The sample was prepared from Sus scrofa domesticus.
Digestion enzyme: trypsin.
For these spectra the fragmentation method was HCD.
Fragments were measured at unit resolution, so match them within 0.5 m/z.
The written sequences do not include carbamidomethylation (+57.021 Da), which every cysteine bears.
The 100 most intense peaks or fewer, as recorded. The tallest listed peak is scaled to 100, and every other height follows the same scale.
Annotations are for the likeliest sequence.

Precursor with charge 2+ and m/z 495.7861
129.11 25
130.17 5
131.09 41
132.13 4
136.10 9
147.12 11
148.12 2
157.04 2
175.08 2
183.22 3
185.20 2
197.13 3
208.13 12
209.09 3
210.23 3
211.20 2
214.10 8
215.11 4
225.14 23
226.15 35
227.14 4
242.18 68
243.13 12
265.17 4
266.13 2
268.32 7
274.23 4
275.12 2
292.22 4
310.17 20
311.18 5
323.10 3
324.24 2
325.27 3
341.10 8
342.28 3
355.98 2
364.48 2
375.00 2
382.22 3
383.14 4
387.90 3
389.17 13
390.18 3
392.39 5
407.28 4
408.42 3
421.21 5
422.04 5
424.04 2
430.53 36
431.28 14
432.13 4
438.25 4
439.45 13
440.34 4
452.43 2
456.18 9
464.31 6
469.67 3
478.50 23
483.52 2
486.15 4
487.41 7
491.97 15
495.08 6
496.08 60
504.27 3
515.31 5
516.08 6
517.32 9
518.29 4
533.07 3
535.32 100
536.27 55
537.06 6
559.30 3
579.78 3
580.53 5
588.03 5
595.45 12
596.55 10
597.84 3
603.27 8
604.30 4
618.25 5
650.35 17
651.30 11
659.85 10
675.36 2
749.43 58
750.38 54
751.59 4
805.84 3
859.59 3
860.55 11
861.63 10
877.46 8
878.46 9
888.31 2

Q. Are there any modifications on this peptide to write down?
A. No modifications to list.

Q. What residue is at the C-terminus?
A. Lysine, i.e. K.

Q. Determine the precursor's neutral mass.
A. It comes to 989.558 Da, via (m/z − 1.00728) × 2.

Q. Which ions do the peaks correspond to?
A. 147.12 -> y1, 310.17 -> y2, 535.32 -> y4, 650.35 -> y5, 749.43 -> y6, 877.46 -> y7, 439.45 -> y7^2, 242.18 -> b2, 456.18 -> b4, 129.11 -> y1-H2O, 421.21 -> y3-NH3, 517.32 -> y4-H2O, 860.55 -> y7-NH3, 225.14 -> b2-NH3, 214.10 -> a2, 136.10 -> immonium Y

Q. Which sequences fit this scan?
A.
#1 LQVDPKYK, firm

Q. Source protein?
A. Major seminal plasma glycoprotein PSP-I (P35495), residues 55 to 62; it is shared, with other genes numbering 5.

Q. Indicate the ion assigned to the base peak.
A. m/z 535.32 is assigned as y4, that is, the last 4 residues (PKYK), charge 1+.

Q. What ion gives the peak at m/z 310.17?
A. It is y2 at m/z 310.17: the last 2 residues (YK), charge 1+.

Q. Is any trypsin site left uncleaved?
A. 1, on the C-terminal side of K6.